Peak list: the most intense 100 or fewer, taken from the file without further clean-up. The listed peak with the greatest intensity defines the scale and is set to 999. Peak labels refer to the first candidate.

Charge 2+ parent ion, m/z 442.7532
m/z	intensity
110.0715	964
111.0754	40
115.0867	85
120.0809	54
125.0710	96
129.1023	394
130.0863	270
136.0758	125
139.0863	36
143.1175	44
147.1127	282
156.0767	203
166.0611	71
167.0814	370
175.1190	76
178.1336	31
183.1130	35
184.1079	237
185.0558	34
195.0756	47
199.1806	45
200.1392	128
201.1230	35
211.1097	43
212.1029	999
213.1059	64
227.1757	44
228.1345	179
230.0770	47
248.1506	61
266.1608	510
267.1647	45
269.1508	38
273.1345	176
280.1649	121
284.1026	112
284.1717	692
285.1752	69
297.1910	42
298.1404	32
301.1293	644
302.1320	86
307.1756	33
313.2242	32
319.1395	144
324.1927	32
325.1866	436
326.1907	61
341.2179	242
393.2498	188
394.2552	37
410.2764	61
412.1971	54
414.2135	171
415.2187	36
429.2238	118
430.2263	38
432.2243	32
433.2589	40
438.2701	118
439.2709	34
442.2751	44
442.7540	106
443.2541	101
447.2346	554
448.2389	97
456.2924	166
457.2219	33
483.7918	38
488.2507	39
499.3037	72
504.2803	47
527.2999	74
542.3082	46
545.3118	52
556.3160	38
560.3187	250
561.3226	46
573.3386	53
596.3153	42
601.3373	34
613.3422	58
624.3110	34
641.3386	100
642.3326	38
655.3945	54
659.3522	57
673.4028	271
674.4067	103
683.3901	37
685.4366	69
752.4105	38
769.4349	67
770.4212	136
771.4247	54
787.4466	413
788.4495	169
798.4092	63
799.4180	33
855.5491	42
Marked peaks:
mz,ion
147.1127,y1 +K
284.1717,y2 +H
447.2346,y3 +Y
560.3187,y4 +I
673.4028,y5 +L
787.4466,y6 +N
212.1029,b2 +PN
325.1866,b3 +L
438.2701,b4 +I
601.3373,b5 +Y
129.1023,y1-H2O
130.0863,y1-NH3
266.1608,y2-H2O
429.2238,y3-H2O
542.3082,y4-H2O
770.4212,y6-NH3
195.0756,b2-NH3
307.1756,b3-H2O
184.1079,a2
297.1910,a3
410.2764,a4
573.3386,a5
442.7540,p^2+
199.1806,int. LI-CO
200.1392,int. NL-CO
227.1757,int. LI
228.1345,int. NL
273.1345,int. YH-CO
301.1293,int. YH
341.2179,int. NLI
414.2135,int. IYH
504.2803,int. NLIY
527.2999,int. LIYH
110.0715,imm H
136.0758,imm Y
111.0754,imm H M+1
213.1059,b2 M+1
267.1647,y2-H2O M+1
285.1752,y2 M+1
302.1320,int. YH M+1
326.1907,b3 M+1
415.2187,int. IYH M+1
430.2263,y3-H2O M+1
439.2709,b4 M+1
443.2541,p^2+ M+1
448.2389,y3 M+1
561.3226,y4 M+1
674.4067,y5 M+1
771.4247,y6-NH3 M+1
788.4495,y6 M+1
Assignment: PNLIYHK 99%
Modifications: none; Calculated monoisotopic mass: 883.4916 Da; Protein match: Gastric triacylglycerol lipase (LIPF, P07098); Organism: Homo sapiens; Peptide ends: one end was not made by the enzyme

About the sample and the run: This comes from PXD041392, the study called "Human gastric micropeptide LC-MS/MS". The biological source of the sample is Homo sapiens. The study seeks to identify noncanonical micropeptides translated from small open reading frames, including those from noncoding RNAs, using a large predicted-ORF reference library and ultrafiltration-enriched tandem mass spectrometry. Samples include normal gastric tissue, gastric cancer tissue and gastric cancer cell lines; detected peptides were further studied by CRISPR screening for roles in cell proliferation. Sample conditions: extract: 3-10 kDa ultrafiltration fraction. Proteolysis: trypsin. Recorded with HCD fragmentation (instrument: Orbitrap Fusion Lumos).